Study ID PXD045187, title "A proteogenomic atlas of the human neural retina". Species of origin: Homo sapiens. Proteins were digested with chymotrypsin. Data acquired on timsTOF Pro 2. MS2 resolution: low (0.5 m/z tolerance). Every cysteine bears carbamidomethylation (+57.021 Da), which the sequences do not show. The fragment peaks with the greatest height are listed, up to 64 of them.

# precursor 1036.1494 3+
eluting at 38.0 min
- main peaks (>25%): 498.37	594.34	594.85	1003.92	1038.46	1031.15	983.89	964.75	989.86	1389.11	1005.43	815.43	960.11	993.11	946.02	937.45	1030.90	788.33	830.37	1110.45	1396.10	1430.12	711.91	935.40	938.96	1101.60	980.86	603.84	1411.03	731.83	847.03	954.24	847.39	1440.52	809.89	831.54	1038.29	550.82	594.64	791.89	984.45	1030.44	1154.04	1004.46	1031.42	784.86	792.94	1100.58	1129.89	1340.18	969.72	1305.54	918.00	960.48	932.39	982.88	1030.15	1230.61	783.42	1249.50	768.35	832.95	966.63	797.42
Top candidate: VMVNLEDEEEPKDEDFSPDGGYIPRIL 90%
Calculated mass: 3105.4489 Da; Precursor error: -7.2 ppm; Bond coverage: 7 of 26; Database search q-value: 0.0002; Protein: Thioredoxin domain-containing protein 12 (TXNDC12, O95881); Protein's organism: Homo sapiens
Matched peaks: y4 498.37, b17++ 1003.92, y24++ 1389.11, y17++ 960.11, b19++ 1110.45, y15++ 847.39, parent-H2O+++ 1030.44, y20++ 1154.04, y10 1100.58, b23++ 1305.54, b7-H2O 783.42